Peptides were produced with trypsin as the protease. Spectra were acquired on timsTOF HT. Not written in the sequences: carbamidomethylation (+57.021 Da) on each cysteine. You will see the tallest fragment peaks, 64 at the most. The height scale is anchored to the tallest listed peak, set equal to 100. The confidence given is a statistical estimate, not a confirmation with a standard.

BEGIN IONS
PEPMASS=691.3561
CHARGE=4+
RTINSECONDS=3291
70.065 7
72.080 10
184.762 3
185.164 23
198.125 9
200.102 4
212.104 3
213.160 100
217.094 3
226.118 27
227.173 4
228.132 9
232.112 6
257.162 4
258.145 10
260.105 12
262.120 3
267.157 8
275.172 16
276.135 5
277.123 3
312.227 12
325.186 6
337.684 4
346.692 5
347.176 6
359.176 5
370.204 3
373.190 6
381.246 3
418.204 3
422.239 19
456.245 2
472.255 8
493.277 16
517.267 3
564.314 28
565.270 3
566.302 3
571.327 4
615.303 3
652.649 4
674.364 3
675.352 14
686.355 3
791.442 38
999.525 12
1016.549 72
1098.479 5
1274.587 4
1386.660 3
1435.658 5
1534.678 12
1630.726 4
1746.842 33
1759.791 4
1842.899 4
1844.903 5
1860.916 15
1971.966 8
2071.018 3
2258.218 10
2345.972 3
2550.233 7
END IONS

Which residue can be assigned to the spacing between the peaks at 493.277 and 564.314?
Subtraction gives 71.037, which matches the residue mass of alanine (A) (71.037).

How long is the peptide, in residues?
24 amino acid residues.

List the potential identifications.
VLVCVLAHHFGHDFNPQVQAAFQK [confident]

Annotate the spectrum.
m/z 70.07: Imm-P
m/z 72.08: Imm-V
m/z 185.16: a2
m/z 198.13: int PQ-CO
m/z 200.10: int QA
m/z 212.10: int NP
m/z 213.16: b2
m/z 226.12: int PQ
m/z 228.13: int QV
m/z 232.11: int VC-CO
m/z 257.16: y2-H2O
m/z 258.15: y2-NH3
m/z 260.11: int VC
m/z 262.12: int FN
m/z 275.17: y2
m/z 276.14: int FQ
m/z 312.23: b3
m/z 325.19: int PQV
m/z 346.69: y6^2+
m/z 359.18: int VCV
m/z 373.19: int LVC
m/z 422.24: y3
m/z 472.26: b4
m/z 493.28: y4
m/z 564.31: y5
m/z 571.33: b5
m/z 615.30: b16^3+
m/z 675.35: y6-NH3
m/z 791.44: y7
m/z 999.53: y9-NH3
m/z 1016.55: y9
m/z 1746.84: b15
m/z 1971.97: b17
m/z 2071.02: b18
m/z 2550.23: y22

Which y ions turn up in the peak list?
y2, y3, y4, y5, y6, y7, y9 and y22.

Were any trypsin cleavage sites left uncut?
None present.

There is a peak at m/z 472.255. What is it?
mz=472.255; ion=b4; description=the first 4 residues (VLVC), charge 1+